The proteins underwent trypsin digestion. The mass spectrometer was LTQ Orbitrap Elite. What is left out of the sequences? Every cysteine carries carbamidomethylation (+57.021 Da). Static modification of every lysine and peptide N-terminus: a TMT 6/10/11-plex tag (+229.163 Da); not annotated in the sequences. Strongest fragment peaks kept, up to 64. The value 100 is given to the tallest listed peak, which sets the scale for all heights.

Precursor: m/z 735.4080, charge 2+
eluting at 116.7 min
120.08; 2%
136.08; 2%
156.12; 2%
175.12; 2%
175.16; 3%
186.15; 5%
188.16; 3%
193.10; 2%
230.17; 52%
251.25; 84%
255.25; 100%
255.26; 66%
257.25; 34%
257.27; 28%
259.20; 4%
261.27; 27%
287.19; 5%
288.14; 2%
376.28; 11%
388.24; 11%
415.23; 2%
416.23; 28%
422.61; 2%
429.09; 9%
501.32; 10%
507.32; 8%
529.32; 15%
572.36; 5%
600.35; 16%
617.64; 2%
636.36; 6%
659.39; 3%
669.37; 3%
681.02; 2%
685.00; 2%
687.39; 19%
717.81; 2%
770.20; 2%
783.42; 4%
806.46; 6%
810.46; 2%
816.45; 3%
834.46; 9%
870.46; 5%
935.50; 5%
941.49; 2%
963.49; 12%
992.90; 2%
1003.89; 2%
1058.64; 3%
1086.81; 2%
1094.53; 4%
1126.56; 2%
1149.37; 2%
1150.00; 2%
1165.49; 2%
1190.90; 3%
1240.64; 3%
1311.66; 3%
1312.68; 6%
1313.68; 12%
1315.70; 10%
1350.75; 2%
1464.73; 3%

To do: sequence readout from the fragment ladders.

Charge 2+ and m/z 735.4080 put the neutral mass of the precursor at 1468.801 Da.

Stepping through the y ions from the C-terminus, beginning from water plus a proton (19.018):
y1 376.28: +357.26 = K(+229.16)
y2 507.32: +131.04 = M
y3 636.36: +129.04 = E
y4 783.42: +147.06 = F
y5 870.46: +87.04 = S
y6 941.49: +71.03 = A
The whole peptide (MH+) lies 528.32 above the last y ion, matching a gap that could be L/I + W, after taking off the terminal +229.16

Reading the b ions from the N-terminus, with a proton (1.007) as the start:
b1 287.19: +286.18 = G with the terminal +229.16
b2 416.23: +129.04 = E
b3 529.32: +113.09 = L/I
b4 600.35: +71.03 = A
b5 687.39: +87.04 = S
b6 834.46: +147.07 = F
b7 963.49: +129.03 = E
b8 1094.53: +131.04 = M
From the final b ion to the full peptide (MH+, water subtracted): 357.27 = K(+229.16)

The peptide GELASFEMK is the match, with a theoretical mass of 1468.800 Da. These steps cannot tell L from I.

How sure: 0.99
Peak identities:
120.08 imm F
230.17 intact tag
259.20 a1
287.19 b1
376.28 y1
388.24 a2
416.23 b2
501.32 a3
507.32 y2
529.32 b3
572.36 a4
600.35 b4
636.36 y3
659.39 a5
669.37 b5-H2O
687.39 b5
783.42 y4
806.46 a6
816.45 b6-H2O
834.46 b6
870.46 y5
935.50 a7
941.49 y6
963.49 b7
1094.53 b8